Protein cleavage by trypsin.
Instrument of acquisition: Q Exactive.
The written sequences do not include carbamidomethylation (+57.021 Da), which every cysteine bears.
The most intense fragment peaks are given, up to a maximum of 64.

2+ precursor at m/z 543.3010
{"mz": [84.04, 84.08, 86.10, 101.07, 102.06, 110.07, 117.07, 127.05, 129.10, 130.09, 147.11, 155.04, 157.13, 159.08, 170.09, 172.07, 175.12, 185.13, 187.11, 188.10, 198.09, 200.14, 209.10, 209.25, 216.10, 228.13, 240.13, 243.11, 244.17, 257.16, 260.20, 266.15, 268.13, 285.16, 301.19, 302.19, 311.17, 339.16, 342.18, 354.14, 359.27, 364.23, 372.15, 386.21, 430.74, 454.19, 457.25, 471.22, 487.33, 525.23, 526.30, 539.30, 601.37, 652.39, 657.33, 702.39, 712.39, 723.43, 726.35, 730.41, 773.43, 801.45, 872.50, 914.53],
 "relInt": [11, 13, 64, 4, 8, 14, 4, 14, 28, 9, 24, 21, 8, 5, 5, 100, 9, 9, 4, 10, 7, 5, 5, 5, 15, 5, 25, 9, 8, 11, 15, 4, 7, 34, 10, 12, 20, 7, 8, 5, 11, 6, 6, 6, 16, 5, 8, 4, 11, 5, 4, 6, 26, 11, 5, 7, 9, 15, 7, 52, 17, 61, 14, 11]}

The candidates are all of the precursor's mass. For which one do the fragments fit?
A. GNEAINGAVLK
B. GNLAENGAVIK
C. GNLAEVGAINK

B: GNLAENGAVIK. Counting the matched b and y ions gives 10 for A, 12 for B and 8 for C.

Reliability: 99%
Fragment ions:
84.04 imm E-H2O
84.08 imm K-NH3
86.10 imm L/I
102.06 imm E
129.10 y(1)-H2O
130.09 y(1)-NH3
147.11 y(1)
155.04 b(2)-NH3
157.13 LA-CO internal
172.07 b(2)
185.13 LA internal
200.14 NL-CO internal
228.13 NL internal
243.11 NGA internal
244.17 y(5)^2
257.16 a(3)
260.20 y(2)
268.13 b(3)-NH3
285.16 b(3)
301.19 y(6)^2
339.16 b(4)-NH3
342.18 NGAV internal
359.27 y(3)
372.15 AENG internal
487.33 y(5)
601.37 y(6)
712.39 y(7)-H2O
730.41 y(7)
801.45 y(8)
914.53 y(9)